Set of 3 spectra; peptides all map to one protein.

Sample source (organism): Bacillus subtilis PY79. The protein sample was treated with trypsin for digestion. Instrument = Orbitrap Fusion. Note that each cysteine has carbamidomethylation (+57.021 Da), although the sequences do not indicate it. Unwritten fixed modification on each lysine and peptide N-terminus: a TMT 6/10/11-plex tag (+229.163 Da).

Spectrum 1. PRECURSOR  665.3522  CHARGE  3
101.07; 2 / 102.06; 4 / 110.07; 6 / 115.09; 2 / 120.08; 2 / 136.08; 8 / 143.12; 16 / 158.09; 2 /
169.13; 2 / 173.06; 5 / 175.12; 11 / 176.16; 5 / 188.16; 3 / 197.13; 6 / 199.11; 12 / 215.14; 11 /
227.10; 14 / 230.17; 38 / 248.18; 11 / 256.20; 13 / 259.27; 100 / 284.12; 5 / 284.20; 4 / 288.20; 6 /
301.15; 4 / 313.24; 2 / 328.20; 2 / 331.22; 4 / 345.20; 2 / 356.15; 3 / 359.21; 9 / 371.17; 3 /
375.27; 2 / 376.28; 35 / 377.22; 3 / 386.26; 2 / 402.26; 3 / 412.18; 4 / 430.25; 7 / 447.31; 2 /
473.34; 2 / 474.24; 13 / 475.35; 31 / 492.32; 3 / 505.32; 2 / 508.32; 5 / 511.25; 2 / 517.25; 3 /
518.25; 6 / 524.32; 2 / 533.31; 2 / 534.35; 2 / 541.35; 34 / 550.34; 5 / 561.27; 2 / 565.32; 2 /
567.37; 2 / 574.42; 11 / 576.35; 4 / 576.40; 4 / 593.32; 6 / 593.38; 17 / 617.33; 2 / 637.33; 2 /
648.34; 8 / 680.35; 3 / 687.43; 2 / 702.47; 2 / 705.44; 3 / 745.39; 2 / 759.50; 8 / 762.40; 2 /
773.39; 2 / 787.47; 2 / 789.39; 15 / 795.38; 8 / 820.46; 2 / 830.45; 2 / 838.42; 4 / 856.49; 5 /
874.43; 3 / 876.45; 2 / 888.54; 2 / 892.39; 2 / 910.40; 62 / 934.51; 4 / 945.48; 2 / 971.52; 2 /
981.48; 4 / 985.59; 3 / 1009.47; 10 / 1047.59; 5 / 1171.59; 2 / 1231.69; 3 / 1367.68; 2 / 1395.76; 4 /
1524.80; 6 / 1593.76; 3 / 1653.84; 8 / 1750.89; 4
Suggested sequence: EAYSDDVPEGQVVK, 99%
What each peak is: 910.40 is b6 | 230.17 is cleaved tag | 376.28 is y1 | 475.35 is y2 | 574.42 is y3 | 1009.47 is b7 | 359.21 is b1 | 759.50 is y5 | 795.38 is b5 | 136.08 is Imm-Y | 430.25 is b2 | 593.32 is b3 | 284.12 is internal-PEG | 412.18 is internal-PEGQ | 331.22 is a1 | 981.48 is a7 | 102.06 is Imm-E | 402.26 is a2 | 680.35 is b4 | 985.59 is y7 | 888.54 is y6 | 702.47 is y4 | 565.32 is a3 | 511.25 is internal-PEGQV | 101.07 is Imm-Q | 892.39 is b6-H2O

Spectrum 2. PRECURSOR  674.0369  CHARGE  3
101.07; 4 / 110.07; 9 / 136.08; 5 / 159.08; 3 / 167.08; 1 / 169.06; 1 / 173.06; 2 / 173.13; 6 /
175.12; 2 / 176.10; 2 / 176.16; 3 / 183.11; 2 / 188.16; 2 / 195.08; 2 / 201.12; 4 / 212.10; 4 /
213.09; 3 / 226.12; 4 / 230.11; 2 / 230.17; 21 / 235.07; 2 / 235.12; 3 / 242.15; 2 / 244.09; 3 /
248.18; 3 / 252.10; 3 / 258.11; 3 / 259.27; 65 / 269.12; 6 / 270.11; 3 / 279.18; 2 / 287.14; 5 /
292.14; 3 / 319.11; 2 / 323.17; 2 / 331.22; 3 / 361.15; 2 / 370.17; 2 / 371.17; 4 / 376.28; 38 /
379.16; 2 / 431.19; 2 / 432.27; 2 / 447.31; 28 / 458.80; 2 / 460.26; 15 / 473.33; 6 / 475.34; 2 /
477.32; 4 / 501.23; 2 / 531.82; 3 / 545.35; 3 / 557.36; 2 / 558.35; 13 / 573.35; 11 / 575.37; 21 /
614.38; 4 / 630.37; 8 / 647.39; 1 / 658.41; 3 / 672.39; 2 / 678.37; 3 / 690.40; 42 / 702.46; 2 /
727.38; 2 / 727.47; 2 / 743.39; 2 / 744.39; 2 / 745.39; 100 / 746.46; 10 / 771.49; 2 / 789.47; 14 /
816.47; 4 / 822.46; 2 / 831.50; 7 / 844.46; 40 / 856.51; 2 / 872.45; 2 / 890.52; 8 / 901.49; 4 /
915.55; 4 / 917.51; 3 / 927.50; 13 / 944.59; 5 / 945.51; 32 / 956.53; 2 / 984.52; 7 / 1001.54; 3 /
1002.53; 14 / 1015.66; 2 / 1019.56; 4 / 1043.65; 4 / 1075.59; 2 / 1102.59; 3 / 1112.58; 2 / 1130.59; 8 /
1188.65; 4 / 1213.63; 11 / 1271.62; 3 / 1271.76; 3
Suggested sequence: TEIGDVTGQTVDQAK, 99%
What each peak is: 745.39 is b5 | 690.40 is y4 | 844.46 is b6 | 376.28 is y1 | 945.51 is b7 | 447.31 is y2 | 230.17 is cleaved tag | 575.37 is y3 | 460.26 is b2 | 789.47 is y5 | 1002.53 is b8 | 558.35 is y3-NH3 | 927.50 is b7-H2O | 573.35 is b3 | 1213.63 is b10-H2O | 630.37 is b4 | 890.52 is y6 | 1130.59 is b9 | 984.52 is b8-H2O | 173.13 is internal-VT-CO | 269.12 is internal-TGQ-H2O | 287.14 is internal-TGQ | 201.12 is internal-VT | 816.47 is a6 | 101.07 is Imm-Q | 212.10 is internal-QT-H2O | 331.22 is b1 | 244.09 is internal-DQ | 159.08 is internal-TG | 1001.54 is y7-NH3 | 917.51 is a7 | 545.35 is a3 | 1102.59 is a9 | 173.06 is internal-GD | 183.11 is internal-VT-H2O | 672.39 is y4-H2O | 727.38 is b5-H2O | 1112.58 is b9-H2O | 557.36 is y3-H2O | 230.11 is internal-QT | 1075.59 is y8 | 432.27 is a2

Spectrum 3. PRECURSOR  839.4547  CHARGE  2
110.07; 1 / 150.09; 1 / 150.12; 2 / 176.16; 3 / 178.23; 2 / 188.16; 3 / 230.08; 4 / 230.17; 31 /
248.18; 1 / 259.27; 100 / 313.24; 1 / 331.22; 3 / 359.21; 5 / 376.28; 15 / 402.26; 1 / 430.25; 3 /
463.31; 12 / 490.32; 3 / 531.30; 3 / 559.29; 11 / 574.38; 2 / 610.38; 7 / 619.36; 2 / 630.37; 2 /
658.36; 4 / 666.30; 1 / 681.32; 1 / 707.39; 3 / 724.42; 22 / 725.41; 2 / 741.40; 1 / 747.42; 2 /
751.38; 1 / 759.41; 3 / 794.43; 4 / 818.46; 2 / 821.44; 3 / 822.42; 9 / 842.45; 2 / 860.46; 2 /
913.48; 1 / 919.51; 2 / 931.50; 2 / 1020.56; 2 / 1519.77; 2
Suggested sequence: EAEVTTAQENK, 99%
What each peak is: 230.17 is cleaved tag | 376.28 is y1 | 559.29 is b3 | 359.21 is b1 | 658.36 is b4 | 430.25 is b2 | 490.32 is y2 | 759.41 is b5 | 331.22 is a1 | 531.30 is a3 | 619.36 is y3 | 931.50 is b7 | 818.46 is y5 | 1020.56 is y7 | 860.46 is b6 | 630.37 is a4 | 842.45 is b6-H2O | 919.51 is y6 | 747.42 is y4 | 402.26 is a2 | 913.48 is b7-H2O | 741.40 is b5-H2O

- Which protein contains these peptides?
  Serine/threonine-protein kinase PrkC (prkC, O34507).

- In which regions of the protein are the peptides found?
  EAEVTTAQENK (309-319), TEIGDVTGQTVDQAK (429-443), EAYSDDVPEGQVVK (525-538).

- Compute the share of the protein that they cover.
  Of 648 residues, they cover 40 (6%).